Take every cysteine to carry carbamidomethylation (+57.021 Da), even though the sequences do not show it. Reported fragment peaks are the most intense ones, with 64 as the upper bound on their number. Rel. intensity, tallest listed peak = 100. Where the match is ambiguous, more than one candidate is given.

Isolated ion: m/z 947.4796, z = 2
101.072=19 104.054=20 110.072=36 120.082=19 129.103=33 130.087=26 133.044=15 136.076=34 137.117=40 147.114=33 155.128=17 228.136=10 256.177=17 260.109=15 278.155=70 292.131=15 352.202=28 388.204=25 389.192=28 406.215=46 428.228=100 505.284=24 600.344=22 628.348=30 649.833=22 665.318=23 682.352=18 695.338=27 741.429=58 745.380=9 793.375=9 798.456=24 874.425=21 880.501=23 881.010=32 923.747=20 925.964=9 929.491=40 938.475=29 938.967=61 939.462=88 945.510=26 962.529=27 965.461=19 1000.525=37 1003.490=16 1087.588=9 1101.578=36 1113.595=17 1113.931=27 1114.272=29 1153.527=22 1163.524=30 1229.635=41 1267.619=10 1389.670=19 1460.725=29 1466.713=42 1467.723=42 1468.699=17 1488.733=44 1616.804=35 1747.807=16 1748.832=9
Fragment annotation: 147.114 y1+ +K, 278.155 y2+ +M, 406.215 y3+ +Q, 505.284 y4+ +V, 665.318 y5+ +C, 793.375 y6+ +Q, 965.461 y8+ +AT, 1153.527 y10+ +GM, 1466.713 y13+ +TVL, 256.177 b2+ +RV, 428.228 b4+ +GD, 628.348 b6+ +TV, 741.429 b7+ +L, 798.456 b8+ +G, 929.491 b9+ +M, 1000.525 b10+ +A, 1101.578 b11+ +T, 1229.635 b12+ +Q, 1389.670 b13+ +C, 695.338 b13++, 1488.733 b14+ +V, 1616.804 b15+ +Q, 874.425 b16++ +M, 129.103 y1-H2O+, 130.087 y1-NH3+, 388.204 y3-H2O+, 389.192 y3-NH3+, 938.475 prec-H2O++, 938.967 prec-NH3++, 228.136 internal-VQ, 260.109 internal-CV, 101.072 imm. Q, 104.054 imm. M, 133.044 imm. C(cam), 939.462 prec-NH3++ iso1, 1467.723 y13+ iso1
Possible sequences: {"RVGDTVLGMATQCVQMK": "confident, 99%"}
Mods: only the fixed ones
Chemical formula: C77H136N24O25S3
Theoretical neutral mass: 1892.9271 Da
Mass error: +9.3 ppm
Intensity explained: 67%
Cleavages seen: 13 of 16
Source protein: Protein argonaute-2 (AGO2, Q9UKV8)
Residues: 534-550
Organism: Homo sapiens
Neutral mass: 1892.945 Da

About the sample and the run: Species sampled: Homo sapiens. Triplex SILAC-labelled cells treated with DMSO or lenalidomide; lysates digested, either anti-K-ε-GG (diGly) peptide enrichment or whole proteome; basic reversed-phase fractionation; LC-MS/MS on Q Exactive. Recorded for this sample: extract: whole proteome; method: triplex SILAC (light/medium/heavy), basic reversed-phase fractionation, Q Exactive; silac mix: light DMSO, medium lenalidomide 1 uM, heavy lenalidomide 10 uM; fraction: 16. Proteins were digested with trypsin. Fragmentation method: HCD.